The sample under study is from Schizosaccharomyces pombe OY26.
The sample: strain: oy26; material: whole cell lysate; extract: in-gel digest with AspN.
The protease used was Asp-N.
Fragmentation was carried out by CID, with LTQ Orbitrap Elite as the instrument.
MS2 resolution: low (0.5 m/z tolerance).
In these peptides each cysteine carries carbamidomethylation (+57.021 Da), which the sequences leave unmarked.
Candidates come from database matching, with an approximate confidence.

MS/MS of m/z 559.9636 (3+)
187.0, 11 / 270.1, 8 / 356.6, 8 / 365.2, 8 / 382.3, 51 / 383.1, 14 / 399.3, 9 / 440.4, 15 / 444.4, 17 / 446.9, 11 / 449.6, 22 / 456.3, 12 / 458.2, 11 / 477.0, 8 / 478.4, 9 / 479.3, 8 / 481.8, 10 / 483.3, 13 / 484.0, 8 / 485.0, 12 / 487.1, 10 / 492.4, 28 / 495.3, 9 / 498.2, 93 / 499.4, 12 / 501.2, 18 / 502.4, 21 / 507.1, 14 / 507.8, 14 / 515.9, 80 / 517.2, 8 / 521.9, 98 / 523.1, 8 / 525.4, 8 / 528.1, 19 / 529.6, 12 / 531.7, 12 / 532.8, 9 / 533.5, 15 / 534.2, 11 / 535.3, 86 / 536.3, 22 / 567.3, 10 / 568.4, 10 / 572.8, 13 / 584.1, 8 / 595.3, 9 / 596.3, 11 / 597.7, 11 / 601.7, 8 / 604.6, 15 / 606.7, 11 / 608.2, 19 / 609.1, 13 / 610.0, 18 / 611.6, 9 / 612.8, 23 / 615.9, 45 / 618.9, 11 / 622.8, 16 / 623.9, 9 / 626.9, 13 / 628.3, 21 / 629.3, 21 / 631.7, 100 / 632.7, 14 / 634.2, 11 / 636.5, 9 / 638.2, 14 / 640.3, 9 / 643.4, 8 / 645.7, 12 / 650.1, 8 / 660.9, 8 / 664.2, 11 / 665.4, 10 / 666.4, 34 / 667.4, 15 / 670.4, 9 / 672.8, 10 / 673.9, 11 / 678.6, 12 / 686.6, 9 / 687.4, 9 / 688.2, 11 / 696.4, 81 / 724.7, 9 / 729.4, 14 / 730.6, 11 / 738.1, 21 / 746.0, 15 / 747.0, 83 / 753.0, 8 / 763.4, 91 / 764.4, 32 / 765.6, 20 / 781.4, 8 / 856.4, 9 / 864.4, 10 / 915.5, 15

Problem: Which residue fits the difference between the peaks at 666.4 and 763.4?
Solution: gap=97.0; residue=proline (P); residue mass=97.1

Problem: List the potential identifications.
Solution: DATEKRITPMGGFVR, confident, 99%

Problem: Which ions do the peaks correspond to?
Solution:
* 187.0 = b2
* 382.3 = y7^2+
* 478.4 = y4
* 521.9 = y14^3+
* 535.3 = y5
* 536.3 = y5 iso1
* 567.3 = y10^2+
* 631.7 = y11^2+
* 666.4 = y6
* 667.4 = y6 iso1
* 696.4 = y12^2+
* 763.4 = y7
* 764.4 = y7 iso1
* 864.4 = y8
* 915.5 = b8

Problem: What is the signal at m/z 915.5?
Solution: It is b8 at m/z 915.5: the first 8 residues (DATEKRIT), charge 1+.

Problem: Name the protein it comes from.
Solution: Large ribosomal subunit protein uL3A (rpl301, P40372), residues 299 to 313; it is shared, with other genes numbering 1.